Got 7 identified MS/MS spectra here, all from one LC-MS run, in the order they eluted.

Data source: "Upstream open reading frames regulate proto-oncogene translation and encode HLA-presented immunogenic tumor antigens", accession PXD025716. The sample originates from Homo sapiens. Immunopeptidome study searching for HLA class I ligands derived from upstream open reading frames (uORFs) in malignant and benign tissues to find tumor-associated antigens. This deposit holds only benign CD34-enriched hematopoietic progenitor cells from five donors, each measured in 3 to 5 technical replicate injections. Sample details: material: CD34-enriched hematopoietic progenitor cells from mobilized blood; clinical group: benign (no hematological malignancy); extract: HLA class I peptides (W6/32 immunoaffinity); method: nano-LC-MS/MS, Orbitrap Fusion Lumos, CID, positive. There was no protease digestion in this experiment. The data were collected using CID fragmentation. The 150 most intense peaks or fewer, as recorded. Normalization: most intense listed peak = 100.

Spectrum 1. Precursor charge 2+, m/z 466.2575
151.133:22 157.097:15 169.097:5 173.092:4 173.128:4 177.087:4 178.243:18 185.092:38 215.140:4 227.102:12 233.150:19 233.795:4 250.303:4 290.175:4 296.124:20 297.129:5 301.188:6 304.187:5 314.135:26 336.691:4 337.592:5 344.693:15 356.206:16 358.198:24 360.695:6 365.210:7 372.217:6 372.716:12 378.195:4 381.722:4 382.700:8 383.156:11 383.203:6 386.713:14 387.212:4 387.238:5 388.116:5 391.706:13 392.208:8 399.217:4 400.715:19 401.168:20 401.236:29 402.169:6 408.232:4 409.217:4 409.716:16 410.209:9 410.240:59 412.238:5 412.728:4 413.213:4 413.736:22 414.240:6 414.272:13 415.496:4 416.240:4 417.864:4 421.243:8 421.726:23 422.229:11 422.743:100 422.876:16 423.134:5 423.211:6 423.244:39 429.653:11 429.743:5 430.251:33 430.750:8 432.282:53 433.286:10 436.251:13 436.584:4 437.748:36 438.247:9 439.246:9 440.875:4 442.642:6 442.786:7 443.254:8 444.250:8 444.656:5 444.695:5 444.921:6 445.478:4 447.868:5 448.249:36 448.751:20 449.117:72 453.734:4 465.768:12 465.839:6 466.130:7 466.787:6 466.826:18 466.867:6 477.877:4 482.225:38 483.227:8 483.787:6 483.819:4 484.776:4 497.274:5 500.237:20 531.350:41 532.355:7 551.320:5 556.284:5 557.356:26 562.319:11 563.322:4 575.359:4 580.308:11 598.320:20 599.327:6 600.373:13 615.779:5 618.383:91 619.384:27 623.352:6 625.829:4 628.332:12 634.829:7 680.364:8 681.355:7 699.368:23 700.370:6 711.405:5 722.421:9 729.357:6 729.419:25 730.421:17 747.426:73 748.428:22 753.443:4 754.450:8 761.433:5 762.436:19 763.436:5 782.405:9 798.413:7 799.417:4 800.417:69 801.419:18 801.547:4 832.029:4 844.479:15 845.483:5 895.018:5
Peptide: SPESVKATL (confident, 99%)
Backbone bonds with an ion: 8 of 8
Order not shown by the fragments: none
Annotated peaks: 422.743 is y8²⁺ | 618.383 is y6 | 747.426 is y7 | 800.417 is b8 | 432.282 is y4 | 531.350 is y5 | 185.092 is b2 | 482.225 is b5-H2O | 619.384 is y6 iso1 | 314.135 is b3 | 729.419 is y7-H2O | 699.368 is b7 | 413.736 is y8-H2O²⁺ | 748.428 is y7 iso1 | 296.124 is b3-H2O | 401.168 is b4 | 500.237 is b5 | 400.715 is b8²⁺ | 233.150 is y2 | 801.419 is b8 iso1 | 730.421 is y7-H2O iso1 | 844.479 is y8 | 157.097 is a2 | 391.706 is b8-H2O²⁺ | 414.272 is y4-H2O | 600.373 is y6-H2O | 628.332 is b6 | 227.102 is int(PE) | 383.156 is b4-H2O | 433.286 is y4 iso1 | 782.405 is b8-H2O | 392.208 is b8-H2O²⁺ iso1 | 483.227 is b5-H2O iso1 | 365.210 is y7-H2O²⁺ | 532.355 is y5 iso1 | 681.355 is b7-H2O | 301.188 is int(KAT) | 414.240 is y8-H2O²⁺ iso1 | 700.370 is b7 iso1 | 402.169 is b4 iso1 | 304.187 is y3 | 297.129 is b3-H2O iso1 | 845.483 is y8 iso1 | 173.092 is int(AT) | 215.140 is y2-H2O

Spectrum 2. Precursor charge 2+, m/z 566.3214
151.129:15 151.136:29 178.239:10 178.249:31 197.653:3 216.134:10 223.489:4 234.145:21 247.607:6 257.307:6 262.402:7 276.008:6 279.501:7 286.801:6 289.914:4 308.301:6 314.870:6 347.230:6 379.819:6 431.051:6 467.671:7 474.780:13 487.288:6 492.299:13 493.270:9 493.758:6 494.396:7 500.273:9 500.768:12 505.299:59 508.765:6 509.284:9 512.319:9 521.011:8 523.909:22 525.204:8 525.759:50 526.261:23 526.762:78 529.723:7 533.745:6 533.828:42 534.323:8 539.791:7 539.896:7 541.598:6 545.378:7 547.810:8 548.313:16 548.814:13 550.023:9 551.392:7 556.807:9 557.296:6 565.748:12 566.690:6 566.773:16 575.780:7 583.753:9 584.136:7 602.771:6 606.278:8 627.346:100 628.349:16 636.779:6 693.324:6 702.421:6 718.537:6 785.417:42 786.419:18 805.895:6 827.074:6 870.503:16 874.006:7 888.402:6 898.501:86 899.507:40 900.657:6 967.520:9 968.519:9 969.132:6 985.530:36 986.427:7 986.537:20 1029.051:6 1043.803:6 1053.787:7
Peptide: RLLEDSALSK (confident, 98%)
Backbone bonds with an ion: 5 of 9
Order not shown by the fragments: R1-E4, S6-A7
Annotated peaks: 627.346 is b5 | 898.501 is b8 | 505.299 is y5 | 785.417 is b7 | 899.507 is b8 iso1 | 985.530 is b9 | 234.145 is y2 | 986.537 is b9 iso1 | 786.419 is b7 iso1 | 628.349 is b5 iso1 | 870.503 is a8 | 216.134 is y2-H2O | 967.520 is b9-H2O | 493.270 is b9²⁺ | 512.319 is b4 | 968.519 is b9-H2O iso1 | 347.230 is y3 | 487.288 is y5-H2O

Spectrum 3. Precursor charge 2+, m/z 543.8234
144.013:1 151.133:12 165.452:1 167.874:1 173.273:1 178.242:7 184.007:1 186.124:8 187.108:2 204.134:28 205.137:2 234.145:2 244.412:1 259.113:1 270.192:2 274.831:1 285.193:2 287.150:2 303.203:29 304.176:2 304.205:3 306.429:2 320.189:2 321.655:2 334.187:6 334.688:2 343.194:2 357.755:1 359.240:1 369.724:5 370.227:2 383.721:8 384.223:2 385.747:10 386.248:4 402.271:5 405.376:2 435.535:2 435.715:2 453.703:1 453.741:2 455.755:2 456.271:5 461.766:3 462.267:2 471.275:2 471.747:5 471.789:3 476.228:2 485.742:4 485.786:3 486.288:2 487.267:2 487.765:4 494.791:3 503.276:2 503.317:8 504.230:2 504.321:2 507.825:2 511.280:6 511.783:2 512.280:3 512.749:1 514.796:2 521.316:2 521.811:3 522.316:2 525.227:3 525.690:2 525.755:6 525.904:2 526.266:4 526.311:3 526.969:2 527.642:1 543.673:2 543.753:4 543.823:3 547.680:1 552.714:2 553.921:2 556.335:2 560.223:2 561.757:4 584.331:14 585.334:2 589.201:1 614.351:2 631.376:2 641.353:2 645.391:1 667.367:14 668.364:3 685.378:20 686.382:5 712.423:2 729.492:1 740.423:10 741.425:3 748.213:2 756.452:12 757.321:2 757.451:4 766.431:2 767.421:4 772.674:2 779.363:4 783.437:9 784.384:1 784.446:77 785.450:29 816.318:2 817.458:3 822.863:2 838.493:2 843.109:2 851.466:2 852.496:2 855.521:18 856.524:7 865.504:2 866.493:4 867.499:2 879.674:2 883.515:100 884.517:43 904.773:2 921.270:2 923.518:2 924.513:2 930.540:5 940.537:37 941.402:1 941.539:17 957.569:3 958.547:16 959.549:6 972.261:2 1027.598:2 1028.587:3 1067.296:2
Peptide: RLWQTVVGK (confident, 99%)
Backbone bonds with an ion: 8 of 8
Order not shown by the fragments: none
Annotated peaks: 883.515 is b7 | 784.446 is b6 | 884.517 is b7 iso1 | 940.537 is b8 | 303.203 is y3 | 785.450 is b6 iso1 | 204.134 is y2 | 685.378 is b5 | 855.521 is a7 | 941.539 is b8 iso1 | 584.331 is b4 | 667.367 is b5-H2O | 756.452 is a6 | 186.124 is y2-H2O | 503.317 is y5 | 383.721 is b6-H2O²⁺ | 856.524 is a7 iso1 | 334.187 is b5-H2O²⁺ | 402.271 is y4 | 456.271 is b3 | 930.540 is y8 | 686.382 is b5 iso1 | 767.421 is b6-NH3 | 866.493 is b7-NH3 | 757.451 is a6 iso1 | 461.766 is b8-H2O²⁺ | 817.458 is y7 | 668.364 is b5-H2O iso1 | 543.823 is precursor²⁺ | 304.205 is y3 iso1 | 585.334 is b4 iso1 | 270.192 is b2 | 187.108 is y2-NH3 | 865.504 is b7-H2O | 504.321 is y5 iso1 | 285.193 is y3-H2O | 343.194 is b5²⁺ | 614.351 is y6-NH3 | 867.499 is b7-NH3 iso1 | 923.518 is b8-NH3 | 766.431 is b6-H2O | 384.223 is b6-H2O²⁺ iso1 | 631.376 is y6 | 334.688 is b5-H2O²⁺ iso1 | 205.137 is y2 iso1 | 556.335 is a4 | 462.267 is b8-H2O²⁺ iso1 | 924.513 is b8-NH3 iso1

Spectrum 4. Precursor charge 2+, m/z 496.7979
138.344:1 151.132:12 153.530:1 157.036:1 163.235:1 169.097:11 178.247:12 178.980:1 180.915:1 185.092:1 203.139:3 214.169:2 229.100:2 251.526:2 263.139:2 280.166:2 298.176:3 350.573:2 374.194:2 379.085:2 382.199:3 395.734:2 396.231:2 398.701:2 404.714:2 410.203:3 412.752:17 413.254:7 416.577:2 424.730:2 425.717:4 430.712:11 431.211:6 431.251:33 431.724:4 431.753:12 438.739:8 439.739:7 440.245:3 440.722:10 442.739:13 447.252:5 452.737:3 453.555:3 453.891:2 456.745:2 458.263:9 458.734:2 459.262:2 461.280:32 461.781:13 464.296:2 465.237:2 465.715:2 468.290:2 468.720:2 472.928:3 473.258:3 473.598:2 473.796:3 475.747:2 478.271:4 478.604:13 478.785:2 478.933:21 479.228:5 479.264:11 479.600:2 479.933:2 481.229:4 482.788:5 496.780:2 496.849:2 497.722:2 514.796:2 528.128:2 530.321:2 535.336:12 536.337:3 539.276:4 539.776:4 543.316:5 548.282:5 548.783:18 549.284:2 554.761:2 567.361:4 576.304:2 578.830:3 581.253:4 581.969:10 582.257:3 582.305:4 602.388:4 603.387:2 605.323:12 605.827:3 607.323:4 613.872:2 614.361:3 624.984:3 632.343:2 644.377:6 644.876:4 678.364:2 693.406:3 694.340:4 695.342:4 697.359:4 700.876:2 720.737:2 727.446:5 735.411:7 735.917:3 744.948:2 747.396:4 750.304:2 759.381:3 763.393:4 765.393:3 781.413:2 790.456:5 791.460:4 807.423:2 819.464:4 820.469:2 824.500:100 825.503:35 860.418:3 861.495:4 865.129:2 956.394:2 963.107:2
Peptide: APPLRPSAAL (confident, 99%)
Backbone bonds with an ion: 7 of 9
Order not shown by the fragments: P6-A8
Annotated peaks: 824.500 is y8 | 825.503 is y8 iso1 | 431.251 is b9²⁺ | 461.280 is y9²⁺ | 412.752 is y8²⁺ | 461.781 is y9²⁺ iso1 | 535.336 is b5 | 431.753 is b9²⁺ iso1 | 169.097 is b2 | 458.263 is y5 | 413.254 is y8²⁺ iso1 | 727.446 is y7 | 790.456 is b8 | 861.495 is b9 | 791.460 is b8 iso1 | 614.361 is y6 | 536.337 is b5 iso1 | 203.139 is y2 | 464.296 is int(PPLR) | 395.734 is b8²⁺ | 459.262 is y5 iso1

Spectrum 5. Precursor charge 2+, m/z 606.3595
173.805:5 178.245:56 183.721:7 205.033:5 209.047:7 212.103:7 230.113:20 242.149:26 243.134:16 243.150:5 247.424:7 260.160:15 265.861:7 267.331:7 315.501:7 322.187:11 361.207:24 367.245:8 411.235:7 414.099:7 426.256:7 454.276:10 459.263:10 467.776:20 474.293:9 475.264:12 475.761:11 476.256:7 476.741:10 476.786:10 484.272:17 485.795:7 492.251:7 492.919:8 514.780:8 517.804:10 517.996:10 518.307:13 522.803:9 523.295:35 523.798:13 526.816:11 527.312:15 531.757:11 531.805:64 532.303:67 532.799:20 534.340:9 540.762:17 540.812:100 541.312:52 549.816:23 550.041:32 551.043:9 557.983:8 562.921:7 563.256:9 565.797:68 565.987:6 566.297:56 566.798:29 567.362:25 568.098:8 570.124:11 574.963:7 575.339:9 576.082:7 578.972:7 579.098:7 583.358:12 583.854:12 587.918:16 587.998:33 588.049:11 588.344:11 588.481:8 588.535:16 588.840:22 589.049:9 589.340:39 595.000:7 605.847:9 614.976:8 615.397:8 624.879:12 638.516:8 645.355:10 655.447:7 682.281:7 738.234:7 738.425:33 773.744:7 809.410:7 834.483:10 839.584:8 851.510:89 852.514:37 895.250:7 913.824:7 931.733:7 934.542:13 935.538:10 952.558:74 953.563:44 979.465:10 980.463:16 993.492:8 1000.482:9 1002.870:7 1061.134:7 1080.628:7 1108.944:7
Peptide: LPRSIGNLTQL (confident, 99%)
Backbone bonds with an ion: 8 of 10
Order not shown by the fragments: P2-R3, G6-N7
Annotated peaks: 540.812 is b10²⁺ | 851.510 is b8 | 952.558 is b9 | 532.303 is b10-NH3²⁺ | 531.805 is b10-H2O²⁺ | 541.312 is b10²⁺ iso1 | 953.563 is b9 iso1 | 852.514 is b8 iso1 | 738.425 is b7 | 242.149 is y2-H2O | 567.362 is b5 | 361.207 is y3 | 549.816 is y10²⁺ | 230.113 is int(TQ) | 467.776 is b9-H2O²⁺ | 243.134 is y2-NH3 | 260.160 is y2 | 934.542 is b9-H2O | 834.483 is b8-NH3 | 645.355 is y6 | 454.276 is b4 | 476.786 is b9²⁺ | 935.538 is b9-H2O iso1 | 474.293 is y4 | 367.245 is b3 | 212.103 is int(TQ-H2O) | 426.256 is b8²⁺

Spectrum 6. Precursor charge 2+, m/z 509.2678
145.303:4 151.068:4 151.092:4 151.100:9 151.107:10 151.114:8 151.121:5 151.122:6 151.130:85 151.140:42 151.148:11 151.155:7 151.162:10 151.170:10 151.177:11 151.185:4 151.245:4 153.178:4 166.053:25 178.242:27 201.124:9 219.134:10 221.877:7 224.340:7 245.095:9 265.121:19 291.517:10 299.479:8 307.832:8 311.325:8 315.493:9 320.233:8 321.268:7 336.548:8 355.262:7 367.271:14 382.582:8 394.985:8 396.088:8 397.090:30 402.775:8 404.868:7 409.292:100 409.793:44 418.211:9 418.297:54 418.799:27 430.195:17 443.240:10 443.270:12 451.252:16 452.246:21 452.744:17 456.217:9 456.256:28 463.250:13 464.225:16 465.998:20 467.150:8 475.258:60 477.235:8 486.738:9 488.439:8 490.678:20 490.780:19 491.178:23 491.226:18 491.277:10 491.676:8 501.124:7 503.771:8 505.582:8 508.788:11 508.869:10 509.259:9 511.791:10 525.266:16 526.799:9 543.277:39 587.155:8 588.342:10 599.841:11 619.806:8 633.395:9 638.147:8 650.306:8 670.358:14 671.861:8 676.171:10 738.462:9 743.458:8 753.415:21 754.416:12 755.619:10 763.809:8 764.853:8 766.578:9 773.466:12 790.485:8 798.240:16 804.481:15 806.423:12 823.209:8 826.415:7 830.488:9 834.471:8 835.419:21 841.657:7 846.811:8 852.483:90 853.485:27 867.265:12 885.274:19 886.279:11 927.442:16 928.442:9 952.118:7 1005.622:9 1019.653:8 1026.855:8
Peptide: SPTGSLPLVM[+15.9949] (probable, 90%)
Backbone bonds with an ion: 4 of 9
Order not shown by the fragments: S1-S5, P7-L8
Annotated peaks: 852.483 is b9 | 475.258 is y4 | 543.277 is b6 | 853.485 is b9 iso1 | 166.053 is y1 | 753.415 is b8 | 265.121 is y2 | 430.195 is b5 | 525.266 is b6-H2O | 754.416 is b8 iso1 | 588.342 is y5 | 201.124 is y2-CH4SO | 834.471 is b9-H2O

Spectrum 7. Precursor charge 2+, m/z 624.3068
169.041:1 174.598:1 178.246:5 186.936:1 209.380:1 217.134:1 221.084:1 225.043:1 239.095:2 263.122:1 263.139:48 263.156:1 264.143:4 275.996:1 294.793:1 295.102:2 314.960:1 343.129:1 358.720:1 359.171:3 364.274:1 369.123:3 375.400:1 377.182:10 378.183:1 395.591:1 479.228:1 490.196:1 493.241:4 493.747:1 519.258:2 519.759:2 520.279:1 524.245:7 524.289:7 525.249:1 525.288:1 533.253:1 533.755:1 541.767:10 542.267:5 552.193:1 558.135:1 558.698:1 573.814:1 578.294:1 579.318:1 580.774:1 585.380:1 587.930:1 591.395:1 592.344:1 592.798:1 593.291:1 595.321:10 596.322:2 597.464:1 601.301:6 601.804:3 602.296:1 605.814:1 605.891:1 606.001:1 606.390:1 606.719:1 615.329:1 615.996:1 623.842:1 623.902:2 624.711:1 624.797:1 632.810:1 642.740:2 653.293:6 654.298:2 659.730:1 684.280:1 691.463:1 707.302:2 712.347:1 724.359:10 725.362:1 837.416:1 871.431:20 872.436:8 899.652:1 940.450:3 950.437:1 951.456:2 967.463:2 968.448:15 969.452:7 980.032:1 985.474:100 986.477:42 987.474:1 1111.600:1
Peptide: APQGGLAEFNPF (confident, 99%)
Backbone bonds with an ion: 6 of 11
Order not shown by the fragments: A1-Q3, L6-A7, P11-F12
Annotated peaks: 985.474 is b10 | 263.139 is y2 | 986.477 is b10 iso1 | 871.431 is b9 | 968.448 is b10-NH3 | 595.321 is b7 | 724.359 is b8 | 377.182 is y3 | 872.436 is b9 iso1 | 524.245 is y4 | 969.452 is b10-NH3 iso1 | 653.293 is y5 | 264.143 is y2 iso1 | 359.171 is y3-H2O | 596.322 is b7 iso1 | 967.463 is b10-H2O | 654.298 is y5 iso1 | 707.302 is y6-NH3 | 951.456 is y9 | 378.183 is y3 iso1 | 525.249 is y4 iso1 | 987.474 is b10 iso2 | 725.362 is b8 iso1 | 837.416 is y7 | 578.294 is b7-NH3